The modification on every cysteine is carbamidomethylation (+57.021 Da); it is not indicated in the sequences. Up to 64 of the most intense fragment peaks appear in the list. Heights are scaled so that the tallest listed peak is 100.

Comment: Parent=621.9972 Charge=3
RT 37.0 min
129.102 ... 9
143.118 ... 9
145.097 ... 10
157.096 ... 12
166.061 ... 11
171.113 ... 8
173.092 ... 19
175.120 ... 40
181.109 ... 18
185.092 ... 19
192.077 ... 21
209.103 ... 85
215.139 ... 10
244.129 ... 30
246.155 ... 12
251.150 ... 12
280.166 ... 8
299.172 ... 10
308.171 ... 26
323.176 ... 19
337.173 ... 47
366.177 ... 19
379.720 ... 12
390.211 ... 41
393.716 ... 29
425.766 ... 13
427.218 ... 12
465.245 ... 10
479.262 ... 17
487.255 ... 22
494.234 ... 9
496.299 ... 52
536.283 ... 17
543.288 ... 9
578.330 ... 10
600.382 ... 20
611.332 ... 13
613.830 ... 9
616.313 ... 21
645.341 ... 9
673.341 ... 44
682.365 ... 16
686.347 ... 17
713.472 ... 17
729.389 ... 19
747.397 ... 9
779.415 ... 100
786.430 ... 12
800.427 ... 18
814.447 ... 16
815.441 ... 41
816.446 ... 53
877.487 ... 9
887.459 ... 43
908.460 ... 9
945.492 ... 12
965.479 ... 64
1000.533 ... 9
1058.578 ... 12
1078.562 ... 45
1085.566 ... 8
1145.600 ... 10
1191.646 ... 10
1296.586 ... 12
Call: AHVLDHLLGEPADHLAR
Est. probability: 0.99
Chemical formula: C82H130N26O24
Theoretical neutral mass: 1862.9751 Da
Matched intensity: 55%
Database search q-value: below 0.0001
Taxon: Frankia alni
Observed mass: 1862.970 Da
Annotation:
143.118 internal-LG-CO
171.113 internal-LG
175.120 y1
181.109 a2
209.103 b2
246.155 y2
251.150 internal-HL
308.171 b3
337.173 b6^2
366.177 internal-LDH
390.211 y7^2
393.716 b7^2
465.245 internal-HVLD
479.262 internal-LDHL
496.299 y4
536.283 b5
543.288 b10^2
645.341 a6
673.341 b6
682.365 y6
779.415 y7
786.430 b7
908.460 y8
965.479 y9
1078.562 y10
1085.566 b10
1191.646 y11
Probable second peptide in the scan: TAALSALEPAGSR, charge 2, m/z 622.34; its peaks: b2 173.092, b3 244.129, y7 729.389, y8 800.427, y9 887.459

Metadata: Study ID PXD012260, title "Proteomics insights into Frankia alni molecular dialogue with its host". The sample was sourced from Frankia alni ACN14a. Experimental condition: strain: ACN14a. Protein digestion was performed with trypsin. Instrument | Q Exactive.